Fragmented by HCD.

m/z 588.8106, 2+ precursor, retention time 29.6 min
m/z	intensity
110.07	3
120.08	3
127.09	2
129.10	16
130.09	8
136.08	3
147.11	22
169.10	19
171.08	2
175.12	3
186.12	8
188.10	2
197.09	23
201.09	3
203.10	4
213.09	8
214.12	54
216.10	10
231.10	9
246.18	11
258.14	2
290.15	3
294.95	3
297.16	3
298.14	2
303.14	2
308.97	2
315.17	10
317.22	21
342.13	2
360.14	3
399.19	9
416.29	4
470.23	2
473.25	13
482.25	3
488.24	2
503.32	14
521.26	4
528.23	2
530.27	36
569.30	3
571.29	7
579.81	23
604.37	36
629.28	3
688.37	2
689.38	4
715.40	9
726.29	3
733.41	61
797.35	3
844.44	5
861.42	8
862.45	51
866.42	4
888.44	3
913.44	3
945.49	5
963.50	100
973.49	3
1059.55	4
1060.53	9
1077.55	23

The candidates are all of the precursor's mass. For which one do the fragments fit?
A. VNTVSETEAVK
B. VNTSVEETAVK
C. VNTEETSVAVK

Candidate C. Series b and y, matched ions: 9 for A, 9 for B and 13 for C.

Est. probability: 99%
Fragment ions: y9 (963.50), y7 (733.41), b2 (214.12), y8 (862.45), y6 (604.37), y10-H2O 2+ (530.27), y10 (1077.55), p-H2O 2+ (579.81), b2-NH3 (197.09), y1 (147.11), y3 (317.22), y1-H2O (129.10), y5 (503.32), y9-H2O 2+ (473.25), y2 (246.18), int(NT) (216.10), b3 (315.17), y7-H2O (715.40), y10-NH3 (1060.53), int(TE) (231.10), a2 (186.12), y1-NH3 (130.09), int(TE-H2O) (213.09), y9-H2O (945.49), y8-H2O (844.44), int(TE-CO) (203.10), y4 (416.29), int(TEE) (360.14), b3-H2O (297.16), b9-H2O (913.44), y9 2+ (482.25), int(TEE-H2O) (342.13), b3-NH3 (298.14), int(SVA) (258.14), int(NT-CO) (188.10)